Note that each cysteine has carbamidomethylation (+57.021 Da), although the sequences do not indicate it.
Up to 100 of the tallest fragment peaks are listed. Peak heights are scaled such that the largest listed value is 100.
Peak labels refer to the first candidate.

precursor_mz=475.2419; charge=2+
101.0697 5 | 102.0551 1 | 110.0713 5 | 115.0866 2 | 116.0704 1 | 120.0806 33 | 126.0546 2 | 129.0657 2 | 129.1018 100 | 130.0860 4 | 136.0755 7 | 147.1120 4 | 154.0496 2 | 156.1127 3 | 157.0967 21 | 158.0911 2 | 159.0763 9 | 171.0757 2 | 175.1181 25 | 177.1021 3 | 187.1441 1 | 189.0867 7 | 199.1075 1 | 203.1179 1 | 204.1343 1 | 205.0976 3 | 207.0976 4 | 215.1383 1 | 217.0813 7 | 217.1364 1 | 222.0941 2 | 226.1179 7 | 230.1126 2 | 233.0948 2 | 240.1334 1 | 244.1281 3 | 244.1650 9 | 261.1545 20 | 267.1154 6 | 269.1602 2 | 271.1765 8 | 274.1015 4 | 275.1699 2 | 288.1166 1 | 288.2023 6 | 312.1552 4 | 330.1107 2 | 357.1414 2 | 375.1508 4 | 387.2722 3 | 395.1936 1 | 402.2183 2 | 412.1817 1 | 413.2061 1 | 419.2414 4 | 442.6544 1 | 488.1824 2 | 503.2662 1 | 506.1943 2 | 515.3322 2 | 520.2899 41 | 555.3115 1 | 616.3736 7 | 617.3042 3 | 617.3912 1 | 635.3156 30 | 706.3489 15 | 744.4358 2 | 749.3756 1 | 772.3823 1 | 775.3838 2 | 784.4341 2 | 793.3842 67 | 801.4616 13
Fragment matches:
a2	129.1018
b2	157.0967
y1-NH3	158.0911
int(SA)	159.0763
y1	175.1181
int(DT-CO)	189.0867
int(TM-CO)	205.0976
int(DT)	217.0813
b3-H2O	226.1179
int(TM)	233.0948
b3	244.1281
y2-NH3	271.1765
int(SAD)	274.1015
int(ADT)	288.1166
y2	288.2023
int(SADT)	375.1508
y3-NH3	402.2183
b5-H2O	412.1817
y3	419.2414
y4-NH3	503.2662
y4	520.2899
y5-H2O	617.3042
y5	635.3156
y6	706.3489
y7	793.3842
Putative peptide: GVSADTMIR
Confidence: 0.99
Also possible: n/a
Modified residues: none
Elemental formula: C38H68N12O14S
Calculated mass: 948.4699 Da
Error: -0.7 ppm
Explained intensity: 67%

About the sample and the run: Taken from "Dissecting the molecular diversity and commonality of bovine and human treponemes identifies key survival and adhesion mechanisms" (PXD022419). Sample details: material: cell pellet. The proteins had been digested by trypsin. What were the spectra measured on? Q Exactive.